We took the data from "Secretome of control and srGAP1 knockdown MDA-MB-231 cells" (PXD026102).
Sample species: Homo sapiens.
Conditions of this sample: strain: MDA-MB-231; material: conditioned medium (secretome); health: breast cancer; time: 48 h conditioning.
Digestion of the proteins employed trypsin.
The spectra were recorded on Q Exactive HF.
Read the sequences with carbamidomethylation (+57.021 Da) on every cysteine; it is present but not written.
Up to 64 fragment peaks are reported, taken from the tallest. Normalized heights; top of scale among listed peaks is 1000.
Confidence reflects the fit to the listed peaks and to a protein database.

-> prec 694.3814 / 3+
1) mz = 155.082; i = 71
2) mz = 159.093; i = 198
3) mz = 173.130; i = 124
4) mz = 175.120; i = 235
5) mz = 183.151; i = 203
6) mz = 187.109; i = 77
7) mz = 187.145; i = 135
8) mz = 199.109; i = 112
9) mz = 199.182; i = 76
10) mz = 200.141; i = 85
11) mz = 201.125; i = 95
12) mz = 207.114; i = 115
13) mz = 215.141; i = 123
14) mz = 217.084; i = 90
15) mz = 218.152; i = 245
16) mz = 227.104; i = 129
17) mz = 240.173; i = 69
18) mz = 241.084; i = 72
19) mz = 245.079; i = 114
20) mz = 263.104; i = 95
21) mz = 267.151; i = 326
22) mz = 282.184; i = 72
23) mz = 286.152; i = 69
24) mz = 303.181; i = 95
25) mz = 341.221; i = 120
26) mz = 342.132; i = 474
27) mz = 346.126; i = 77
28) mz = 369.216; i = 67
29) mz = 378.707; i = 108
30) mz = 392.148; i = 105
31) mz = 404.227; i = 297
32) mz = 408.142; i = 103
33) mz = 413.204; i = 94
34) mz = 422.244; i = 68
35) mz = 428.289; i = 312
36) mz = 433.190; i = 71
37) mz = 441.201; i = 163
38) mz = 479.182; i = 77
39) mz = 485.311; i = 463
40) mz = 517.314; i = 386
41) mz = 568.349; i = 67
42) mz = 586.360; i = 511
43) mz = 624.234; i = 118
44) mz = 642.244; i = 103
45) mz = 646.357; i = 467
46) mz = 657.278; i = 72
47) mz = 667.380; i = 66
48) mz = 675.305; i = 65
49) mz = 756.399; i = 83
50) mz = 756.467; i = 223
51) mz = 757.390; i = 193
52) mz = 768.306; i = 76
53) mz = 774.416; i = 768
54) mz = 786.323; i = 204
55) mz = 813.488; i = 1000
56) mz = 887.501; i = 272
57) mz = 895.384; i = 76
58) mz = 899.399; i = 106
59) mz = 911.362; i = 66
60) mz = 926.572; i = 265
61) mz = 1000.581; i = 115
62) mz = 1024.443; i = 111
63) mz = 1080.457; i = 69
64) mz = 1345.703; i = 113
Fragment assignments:
y2	218.15
y4	428.29
y5	485.31
y6	586.36
y8	756.47
y9	813.49
y10	926.57
b2	201.13
y2-H2O	200.14
y6-H2O	568.35
y7-H2O(2+)	341.22
b8-H2O	1024.44
a2	173.13
internal-PIA	282.18
internal-ITGP	369.22
internal-FDE	392.15
internal-DEY	408.14
internal-SFDE	479.18
immonium W	159.09
Likeliest peptide: ISFDEYWTLIGGITGPIAK, 90%
Chemical formula: C99H149N21O28 | Theoretical neutral mass: 2080.0881 Da | Explained intensity: 38% | Bond coverage: 8 of 18 | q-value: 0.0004 | Species: Homo sapiens